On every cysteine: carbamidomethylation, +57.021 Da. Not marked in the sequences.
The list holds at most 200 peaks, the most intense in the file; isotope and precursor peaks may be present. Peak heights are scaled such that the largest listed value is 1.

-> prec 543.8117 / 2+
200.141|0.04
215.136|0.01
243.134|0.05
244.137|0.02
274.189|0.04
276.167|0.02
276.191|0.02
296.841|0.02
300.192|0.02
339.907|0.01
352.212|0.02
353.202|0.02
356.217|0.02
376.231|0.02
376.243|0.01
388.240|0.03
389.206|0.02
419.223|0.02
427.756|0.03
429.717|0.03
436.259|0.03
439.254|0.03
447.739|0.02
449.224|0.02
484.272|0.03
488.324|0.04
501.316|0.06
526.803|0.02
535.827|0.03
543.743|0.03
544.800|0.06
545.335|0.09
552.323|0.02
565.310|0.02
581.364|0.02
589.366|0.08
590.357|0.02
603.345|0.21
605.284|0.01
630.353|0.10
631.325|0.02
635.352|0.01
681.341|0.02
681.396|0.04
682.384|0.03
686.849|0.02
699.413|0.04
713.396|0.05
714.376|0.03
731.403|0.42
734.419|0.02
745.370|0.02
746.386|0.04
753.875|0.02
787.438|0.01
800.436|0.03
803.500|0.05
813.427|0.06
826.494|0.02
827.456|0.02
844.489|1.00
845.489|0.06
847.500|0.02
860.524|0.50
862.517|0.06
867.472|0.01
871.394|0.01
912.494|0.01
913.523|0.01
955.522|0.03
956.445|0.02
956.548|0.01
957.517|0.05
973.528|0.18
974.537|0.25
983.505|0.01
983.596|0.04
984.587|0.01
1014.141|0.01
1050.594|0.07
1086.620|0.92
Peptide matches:
* LELQK(hib)DVR 0.90
Molecular formula: C47H83N13O16
Monoisotopic mass: 1085.6081 Da
Cleavages seen: 6 of 7
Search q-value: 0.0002
Protein's organism: Mus musculus
Order not fixed by the main ion series: K5-D6
Marked peaks: 844.489 = y6, 731.403 = y5, 603.345 = y4, 973.528 = y7, 845.489 = y6 isotope, 813.427 = b6, 713.396 = y5-H2O, 243.134 = b2, 274.189 = y2, 955.522 = y7-H2O, 484.272 = b4, 714.376 = y5-NH3, 356.217 = b3, 244.137 = b2 isotope, 827.456 = y6-NH3, 215.136 = a2, 912.494 = b7

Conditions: The sample is from Mus musculus. Experimental condition: material: kidney. The proteins had been digested by trypsin. Tandem mass spectra were obtained on timsTOF Pro. Charge deconvolution was applied to those fragments whose charge was readable.